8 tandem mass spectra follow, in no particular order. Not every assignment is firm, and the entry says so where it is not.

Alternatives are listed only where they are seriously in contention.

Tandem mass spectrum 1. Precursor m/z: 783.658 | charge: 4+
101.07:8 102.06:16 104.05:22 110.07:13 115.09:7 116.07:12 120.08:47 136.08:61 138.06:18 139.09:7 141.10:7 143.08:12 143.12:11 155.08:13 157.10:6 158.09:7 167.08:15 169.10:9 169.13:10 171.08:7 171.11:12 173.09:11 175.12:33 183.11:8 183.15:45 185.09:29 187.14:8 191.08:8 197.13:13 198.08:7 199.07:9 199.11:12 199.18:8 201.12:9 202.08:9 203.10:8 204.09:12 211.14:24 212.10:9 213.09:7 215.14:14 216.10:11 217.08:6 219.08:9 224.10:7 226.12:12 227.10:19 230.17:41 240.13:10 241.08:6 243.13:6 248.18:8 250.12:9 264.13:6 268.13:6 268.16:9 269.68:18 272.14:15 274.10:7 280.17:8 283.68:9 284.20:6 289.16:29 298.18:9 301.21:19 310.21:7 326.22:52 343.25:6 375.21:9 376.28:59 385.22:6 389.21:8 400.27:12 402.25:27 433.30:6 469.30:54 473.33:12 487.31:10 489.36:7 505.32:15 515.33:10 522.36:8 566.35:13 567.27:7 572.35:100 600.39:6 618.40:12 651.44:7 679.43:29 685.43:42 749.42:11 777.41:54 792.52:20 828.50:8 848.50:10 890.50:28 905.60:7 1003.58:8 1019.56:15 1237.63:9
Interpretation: [+229.1629]-AVS[+79.9663]PLLLTTTNSSEGLSMGNYIGLINR at M+1 - firm
Matched intensity: 60%
Backbone bonds with an ion: 15 of 26
Source protein: Interferon-induced, double-stranded RNA-activated protein kinase (EIF2AK2, P19525)
Peaks accounted for: 572.35: y5; 136.08: Imm-Y; 777.41: b5; 469.30: b3-H3PO4; 183.15: internal PL-CO; 685.43: y6; 230.17: whole tag; 175.12: y1; 679.43: b5-H3PO4; 185.09: internal TT-H2O; 289.16: y2; 890.50: b6; 402.25: y3; 211.14: internal PL; 104.05: Imm-M; 792.52: b6-H3PO4; 301.21: b1; 102.06: Imm-E; 272.14: y2-NH3; 1019.56: y9; 215.14: internal LT; 566.35: b4-H3PO4; 197.13: internal LT-H2O; 171.11: internal GL; 400.27: b2; 216.10: internal TN; 143.12: internal GL-CO; 749.42: a5; 515.33: y4; 848.50: y7; 202.08: internal NS; 201.12: internal LS; 1237.63: y11; 199.07: internal SE-H2O; 219.08: internal SM; 183.11: internal LS-H2O; 191.08: internal SM-CO; 187.14: internal LT-CO; 1003.58: b7; 203.10: internal TT; 158.09: y1-NH3; 905.60: b7-H3PO4; 567.27: b3; 274.10: internal SEG; 217.08: internal SE; 385.22: y3-NH3; 284.20: internal IGL

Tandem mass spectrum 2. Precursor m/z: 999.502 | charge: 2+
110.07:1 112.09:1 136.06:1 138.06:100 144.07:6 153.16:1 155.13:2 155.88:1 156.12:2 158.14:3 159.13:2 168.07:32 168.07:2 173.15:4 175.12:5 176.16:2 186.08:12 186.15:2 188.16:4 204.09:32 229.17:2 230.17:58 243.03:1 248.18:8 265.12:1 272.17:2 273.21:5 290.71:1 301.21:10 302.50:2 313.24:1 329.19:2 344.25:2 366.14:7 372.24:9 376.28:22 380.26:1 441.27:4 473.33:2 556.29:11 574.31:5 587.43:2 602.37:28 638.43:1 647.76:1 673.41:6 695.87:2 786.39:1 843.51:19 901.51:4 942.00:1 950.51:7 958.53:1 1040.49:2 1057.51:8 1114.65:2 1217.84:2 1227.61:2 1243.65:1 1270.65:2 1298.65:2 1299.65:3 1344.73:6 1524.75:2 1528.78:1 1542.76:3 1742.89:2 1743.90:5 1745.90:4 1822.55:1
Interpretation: [+229.1629]-AAS[+79.9663]DTERDGLAPEK[+229.1629] - good; else [+229.1629]-AASDT[+79.9663]ERDGLAPEK[+229.1629] - speculative
The fragments leave the site open.
Matched intensity: 43%
Backbone bonds with an ion: 9 of 13
Source protein: Arginine/serine-rich coiled-coil protein 2 (RSRC2, Q7L4I2)
Peaks accounted for for the leading candidate: 230.17: whole tag; 602.37: y3; 376.28: y1; 843.51: y6; 556.29: b4-H3PO4; 301.21: b1; 372.24: b2; 1057.51: b8-H3PO4; 950.51: parent-H3PO4++; 673.41: y4; 1344.73: y10; 273.21: a1; 441.27: b3-H3PO4; 1299.65: b11-H3PO4 13C; 344.25: a2; 1227.61: b10-H3PO4; 1298.65: b11-H3PO4; 1524.75: b13-H3PO4; 1114.65: y8; 958.53: y7; 786.39: b6-H3PO4; 1528.78: y12-H3PO4; 112.09: Imm-R-NH3

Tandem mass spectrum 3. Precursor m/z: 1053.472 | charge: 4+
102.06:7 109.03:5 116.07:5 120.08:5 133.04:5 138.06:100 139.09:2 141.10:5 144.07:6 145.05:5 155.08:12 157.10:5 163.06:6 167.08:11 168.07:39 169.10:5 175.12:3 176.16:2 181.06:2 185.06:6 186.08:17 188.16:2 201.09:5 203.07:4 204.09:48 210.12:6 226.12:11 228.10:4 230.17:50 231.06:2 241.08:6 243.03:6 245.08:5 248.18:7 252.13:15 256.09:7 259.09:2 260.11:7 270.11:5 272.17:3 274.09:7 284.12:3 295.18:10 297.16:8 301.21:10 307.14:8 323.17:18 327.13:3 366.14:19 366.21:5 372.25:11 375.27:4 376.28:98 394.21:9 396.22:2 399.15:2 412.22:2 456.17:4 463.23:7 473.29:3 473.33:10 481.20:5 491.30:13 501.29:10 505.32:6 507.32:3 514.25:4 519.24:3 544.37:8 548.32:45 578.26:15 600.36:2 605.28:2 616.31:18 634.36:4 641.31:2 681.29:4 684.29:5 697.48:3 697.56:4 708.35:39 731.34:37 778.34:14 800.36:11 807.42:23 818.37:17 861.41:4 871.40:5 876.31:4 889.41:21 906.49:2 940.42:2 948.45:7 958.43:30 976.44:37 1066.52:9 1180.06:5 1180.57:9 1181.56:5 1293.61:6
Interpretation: unidentified

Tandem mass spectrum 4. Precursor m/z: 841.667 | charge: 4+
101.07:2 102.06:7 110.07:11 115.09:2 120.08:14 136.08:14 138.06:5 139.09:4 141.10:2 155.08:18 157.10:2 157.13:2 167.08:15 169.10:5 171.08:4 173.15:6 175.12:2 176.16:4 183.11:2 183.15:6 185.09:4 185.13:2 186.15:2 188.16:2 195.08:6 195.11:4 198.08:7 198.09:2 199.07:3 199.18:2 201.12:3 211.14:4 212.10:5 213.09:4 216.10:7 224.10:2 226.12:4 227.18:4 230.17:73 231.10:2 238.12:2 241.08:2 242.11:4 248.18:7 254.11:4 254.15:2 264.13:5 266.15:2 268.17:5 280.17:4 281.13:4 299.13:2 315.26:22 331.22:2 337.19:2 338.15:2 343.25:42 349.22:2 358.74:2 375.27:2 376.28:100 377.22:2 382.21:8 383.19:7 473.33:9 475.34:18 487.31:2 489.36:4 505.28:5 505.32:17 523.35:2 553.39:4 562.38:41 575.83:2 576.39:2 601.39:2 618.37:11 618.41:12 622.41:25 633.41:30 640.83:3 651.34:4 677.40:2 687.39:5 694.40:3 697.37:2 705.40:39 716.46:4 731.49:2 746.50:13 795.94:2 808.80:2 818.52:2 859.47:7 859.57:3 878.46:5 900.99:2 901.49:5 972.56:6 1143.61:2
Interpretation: no peptide assigned

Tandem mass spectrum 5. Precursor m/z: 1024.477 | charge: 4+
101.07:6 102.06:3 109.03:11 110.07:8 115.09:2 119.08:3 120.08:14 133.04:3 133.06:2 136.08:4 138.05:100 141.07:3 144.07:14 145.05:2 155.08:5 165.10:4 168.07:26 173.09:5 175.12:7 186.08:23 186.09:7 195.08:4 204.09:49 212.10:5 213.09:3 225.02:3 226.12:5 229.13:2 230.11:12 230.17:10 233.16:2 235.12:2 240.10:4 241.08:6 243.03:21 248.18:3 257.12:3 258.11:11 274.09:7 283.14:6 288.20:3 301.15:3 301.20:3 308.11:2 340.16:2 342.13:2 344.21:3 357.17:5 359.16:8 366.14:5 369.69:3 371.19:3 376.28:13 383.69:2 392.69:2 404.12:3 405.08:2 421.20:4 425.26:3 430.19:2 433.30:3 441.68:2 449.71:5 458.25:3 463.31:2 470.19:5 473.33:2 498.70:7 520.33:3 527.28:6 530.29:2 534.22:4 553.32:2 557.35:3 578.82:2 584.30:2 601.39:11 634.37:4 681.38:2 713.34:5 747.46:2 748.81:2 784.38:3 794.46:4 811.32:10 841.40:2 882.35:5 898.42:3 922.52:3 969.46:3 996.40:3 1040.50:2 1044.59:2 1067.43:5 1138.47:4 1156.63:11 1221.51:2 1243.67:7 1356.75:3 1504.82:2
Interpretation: [+229.1629]-NNS[+79.9663]GEAGGAATQELFC[+57.0215]SAC[+57.0215]DQLFLSPHQLQQHLR at M+1 - firm
Matched intensity: 33%
Backbone bonds with an ion: 18 of 33
Source protein: Zinc finger protein 574 (ZNF574, Q6ZN55)
Peaks accounted for: 120.08: Imm-F; 1156.63: y9; 258.11: internal GEA; 230.17: whole tag; 811.32: b5; 110.07: Imm-H; 359.16: internal TQE; 186.09: internal AGG; 1243.67: y10; 175.12: y1; 101.07: Imm-Q; 283.14: internal ATQ-H2O; 527.28: b3-H3PO4; 1067.43: b9; 713.34: b5-H3PO4; 357.17: internal DQL; 882.35: b6; 240.10: internal GEA-H2O; 1138.47: b10; 794.46: y6; 133.04: Imm-C(cam); 102.06: Imm-E; 425.26: y3; 969.46: b9-H3PO4; 996.40: b8; 257.12: internal AGGA; 784.38: b6-H3PO4; 344.21: b1; 288.20: y2; 922.52: y7; 898.42: b8-H3PO4; 1356.75: y11; 458.25: b2; 371.19: internal QEL; 404.12: internal C[+57.0215]DQ; 301.15: internal ATQ; 430.19: internal ATQE; 1221.51: b11-H2O; 841.40: b7-H3PO4; 681.38: y5; 584.30: b4-H3PO4; 530.29: y8++; 553.32: y4; 1040.50: b10-H3PO4; 578.82: y9++

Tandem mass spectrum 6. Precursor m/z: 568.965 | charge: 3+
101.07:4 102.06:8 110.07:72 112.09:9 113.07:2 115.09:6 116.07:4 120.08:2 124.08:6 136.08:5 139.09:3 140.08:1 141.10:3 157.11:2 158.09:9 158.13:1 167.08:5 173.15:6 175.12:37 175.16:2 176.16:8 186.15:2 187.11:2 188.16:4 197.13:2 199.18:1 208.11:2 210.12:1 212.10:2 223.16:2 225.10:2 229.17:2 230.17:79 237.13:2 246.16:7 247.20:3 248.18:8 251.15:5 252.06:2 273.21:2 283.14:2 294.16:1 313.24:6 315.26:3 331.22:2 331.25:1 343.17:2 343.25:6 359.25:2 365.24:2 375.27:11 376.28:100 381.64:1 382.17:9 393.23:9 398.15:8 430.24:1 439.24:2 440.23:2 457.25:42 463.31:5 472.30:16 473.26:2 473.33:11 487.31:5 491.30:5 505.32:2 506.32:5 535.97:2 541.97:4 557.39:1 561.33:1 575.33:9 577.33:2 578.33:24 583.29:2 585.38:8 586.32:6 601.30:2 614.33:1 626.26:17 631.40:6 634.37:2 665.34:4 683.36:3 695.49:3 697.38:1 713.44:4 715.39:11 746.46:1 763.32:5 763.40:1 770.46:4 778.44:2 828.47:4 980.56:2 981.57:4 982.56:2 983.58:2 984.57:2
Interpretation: [+229.1629]-IFSGY[+79.9663]LHSDK[+229.1629] - good
Matched intensity: 44%
Backbone bonds with an ion: 7 of 9
Source protein: Transmembrane protein 200C (TMEM200C, A6NKL6)
Peaks accounted for: 376.28: y1; 230.17: whole tag; 110.07: Imm-H; 578.33: y3; 715.39: y4; 246.16: y2++; 343.25: b1; 491.30: y2; 136.08: Imm-Y; 828.47: y5; 315.26: a1; 359.25: y1-NH3; 120.08: Imm-F; 634.37: b4; 697.38: y4-H2O
Further peaks fit a co-eluting peptide: [+229.1629]-LELQGPRGS[+79.9663]PNAR, charge 3, m/z 568.63; its peaks: 175.12: y1; 457.25: y4; 472.30: b2; 585.38: b3; 713.44: b4; 770.46: b5

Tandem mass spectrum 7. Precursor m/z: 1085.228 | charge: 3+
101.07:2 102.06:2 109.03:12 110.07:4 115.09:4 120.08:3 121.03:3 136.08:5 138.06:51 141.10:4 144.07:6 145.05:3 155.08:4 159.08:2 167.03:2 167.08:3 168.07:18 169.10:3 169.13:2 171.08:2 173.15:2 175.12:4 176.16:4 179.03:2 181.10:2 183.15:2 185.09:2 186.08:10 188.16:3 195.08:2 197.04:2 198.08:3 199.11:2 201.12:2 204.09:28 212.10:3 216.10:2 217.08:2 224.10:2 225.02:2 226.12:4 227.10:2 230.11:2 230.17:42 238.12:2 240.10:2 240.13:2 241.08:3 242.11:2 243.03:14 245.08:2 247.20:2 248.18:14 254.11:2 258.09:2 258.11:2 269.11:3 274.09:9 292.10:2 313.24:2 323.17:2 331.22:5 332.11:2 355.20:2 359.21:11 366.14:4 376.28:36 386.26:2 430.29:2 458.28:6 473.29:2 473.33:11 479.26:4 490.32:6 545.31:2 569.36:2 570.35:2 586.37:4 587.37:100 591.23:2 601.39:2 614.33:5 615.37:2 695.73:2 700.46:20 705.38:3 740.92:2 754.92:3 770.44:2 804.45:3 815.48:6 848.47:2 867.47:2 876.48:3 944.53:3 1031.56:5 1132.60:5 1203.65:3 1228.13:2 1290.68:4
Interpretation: unidentified

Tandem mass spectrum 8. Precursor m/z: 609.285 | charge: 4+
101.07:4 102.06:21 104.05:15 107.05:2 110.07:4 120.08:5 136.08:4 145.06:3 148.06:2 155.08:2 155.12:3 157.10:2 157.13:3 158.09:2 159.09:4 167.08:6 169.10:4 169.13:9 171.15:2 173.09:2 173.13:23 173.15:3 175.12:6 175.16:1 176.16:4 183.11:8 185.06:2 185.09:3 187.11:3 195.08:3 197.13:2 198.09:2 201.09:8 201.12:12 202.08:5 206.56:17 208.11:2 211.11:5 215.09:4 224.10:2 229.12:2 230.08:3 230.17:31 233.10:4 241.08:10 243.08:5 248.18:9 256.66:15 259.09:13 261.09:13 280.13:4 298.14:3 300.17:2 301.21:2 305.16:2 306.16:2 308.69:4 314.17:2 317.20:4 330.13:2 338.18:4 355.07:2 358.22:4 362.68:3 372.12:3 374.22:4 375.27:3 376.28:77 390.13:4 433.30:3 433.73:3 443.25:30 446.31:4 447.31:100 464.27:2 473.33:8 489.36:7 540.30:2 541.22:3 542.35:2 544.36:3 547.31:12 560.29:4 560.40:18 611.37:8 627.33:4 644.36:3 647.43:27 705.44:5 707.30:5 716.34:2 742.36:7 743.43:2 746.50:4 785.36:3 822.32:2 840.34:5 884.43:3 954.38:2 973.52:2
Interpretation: [+229.1629]-SGS[+79.9663]PSDNSGAEEMEVSLAK[+229.1629] at M+1 - good; else [+229.1629]-SGS[+79.9663]PSDN[+0.9840]SGAEEMEVSLAK[+229.1629] - speculative
The 1 Da shift has two readings: isotope or deamidation.
Matched intensity: 68%
Backbone bonds with an ion: 10 of 18
Source protein: RAC-alpha serine/threonine-protein kinase (AKT1, P31749)
Peaks accounted for for the leading candidate: 447.31: y2; 376.28: y1; 230.17: whole tag; 443.25: b3-H3PO4; 647.43: y4; 173.13: internal SL-CO; 102.06: Imm-E; 560.40: y3; 104.05: Imm-M; 259.09: internal EE; 261.09: internal EM; 201.12: internal SL; 241.08: internal EE-H2O; 183.11: internal SL-H2O; 201.09: internal AE; 742.36: b6-H3PO4; 167.08: internal PS-H2O; 202.08: internal NS; 211.11: internal EV-H2O; 243.08: internal EM-H2O; 707.30: b5-H2O; 840.34: b6; 233.10: internal EM-CO; 627.33: b5-H3PO4; 317.20: b1; 374.22: b2; 746.50: y5; 169.10: internal VS-H2O; 390.13: internal EEM; 187.11: internal VS; 372.12: internal EEM-H2O; 541.22: b3; 185.09: internal PS; 145.06: internal SG; 230.08: internal DN; 330.13: internal AEE; 173.09: internal AE-CO; 540.30: b4-H3PO4; 157.10: internal PS-CO; 822.32: b6-H2O; 954.38: b7; 229.12: internal EV

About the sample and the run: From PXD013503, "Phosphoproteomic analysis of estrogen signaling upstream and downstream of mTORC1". The sample comes from Homo sapiens. Data were collected on Q Exactive.